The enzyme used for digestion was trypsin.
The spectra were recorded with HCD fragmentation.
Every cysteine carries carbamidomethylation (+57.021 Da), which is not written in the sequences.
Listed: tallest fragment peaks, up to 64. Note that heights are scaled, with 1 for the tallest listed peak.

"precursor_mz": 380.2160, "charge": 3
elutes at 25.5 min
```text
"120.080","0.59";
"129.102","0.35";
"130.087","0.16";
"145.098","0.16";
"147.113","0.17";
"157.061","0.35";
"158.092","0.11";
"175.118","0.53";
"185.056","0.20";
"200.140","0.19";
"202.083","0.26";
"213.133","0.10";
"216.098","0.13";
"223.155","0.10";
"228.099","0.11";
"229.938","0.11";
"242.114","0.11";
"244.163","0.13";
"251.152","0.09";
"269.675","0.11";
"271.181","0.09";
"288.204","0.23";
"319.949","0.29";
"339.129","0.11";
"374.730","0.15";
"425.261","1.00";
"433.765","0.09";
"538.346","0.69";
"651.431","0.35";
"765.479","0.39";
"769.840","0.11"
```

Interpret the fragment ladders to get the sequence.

Neutral mass 1137.626 Da (precursor m/z 380.2160, 3+).

The y ladder begins at 19.018 (water plus a proton) and is read from the C-terminus:
y1 175.118: +156.100 = R
y2 288.204: +113.086 = L/I
y3 425.261: +137.057 = H
y4 538.346: +113.085 = L/I
y5 651.431: +113.085 = L/I
y6 765.479: +114.048 = N
Subtract the last y ion from the whole peptide (MH+): 373.15 = unidentified residues

Sequence with mass gaps: [373.15]NLLHLR. L stands for leucine or isoleucine, which have the same mass.

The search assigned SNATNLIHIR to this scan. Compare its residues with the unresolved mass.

373.15 Da is SNAT, whose residues add up to 373.160.
The peptide's calculated mass is 1137.625 Da.

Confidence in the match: 99%
Ion assignments: 175.118 -> y_1; 288.204 -> y_2; 425.261 -> y_3; 213.133 -> y_3^2+; 538.346 -> y_4; 269.675 -> y_4^2+; 651.431 -> y_5; 765.479 -> y_6; 433.765 -> y_7^2+; 202.083 -> b_2; 158.092 -> y_1-NH3; 271.181 -> y_2-NH3; 374.730 -> y_6-NH3^2+; 185.056 -> b_2-NH3; 216.098 -> int. TN; 223.155 -> int. IH-CO; 251.152 -> int. IH